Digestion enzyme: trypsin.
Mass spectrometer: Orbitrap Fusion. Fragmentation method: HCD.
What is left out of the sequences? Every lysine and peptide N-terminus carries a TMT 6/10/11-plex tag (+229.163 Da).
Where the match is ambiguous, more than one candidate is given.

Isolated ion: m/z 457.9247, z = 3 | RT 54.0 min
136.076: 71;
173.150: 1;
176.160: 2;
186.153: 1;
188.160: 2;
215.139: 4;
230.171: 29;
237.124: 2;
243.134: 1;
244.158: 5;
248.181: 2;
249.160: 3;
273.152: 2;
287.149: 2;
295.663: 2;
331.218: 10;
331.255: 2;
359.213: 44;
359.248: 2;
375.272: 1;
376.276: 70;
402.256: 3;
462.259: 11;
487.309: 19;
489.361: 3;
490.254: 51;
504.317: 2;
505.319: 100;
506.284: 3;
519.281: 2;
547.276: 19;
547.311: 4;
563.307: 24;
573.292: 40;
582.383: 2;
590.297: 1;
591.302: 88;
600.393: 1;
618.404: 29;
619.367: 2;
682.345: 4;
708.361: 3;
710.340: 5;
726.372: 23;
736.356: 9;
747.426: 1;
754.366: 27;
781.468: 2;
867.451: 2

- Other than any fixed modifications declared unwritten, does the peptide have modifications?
  The answer is no.

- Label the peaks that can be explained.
  y2 (505.319); b3 (591.302); imm. Y (136.076); y1 (376.276); b2 (490.254); b1 (359.213); b3-H2O (573.292); intact tag (230.171); y3 (618.404); b4 (754.366); a3 (563.307); a4 (726.372); y2-H2O (487.309); a2 (462.259); a1 (331.218); b4-H2O (736.356); y2-H2O++ (244.158); int(LE-CO) (215.139); y4 (781.468); y1-NH3 (359.248); b5 (867.451); int(LE) (243.134); y3-H2O (600.393)

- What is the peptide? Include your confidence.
  EMTYLEK (99%)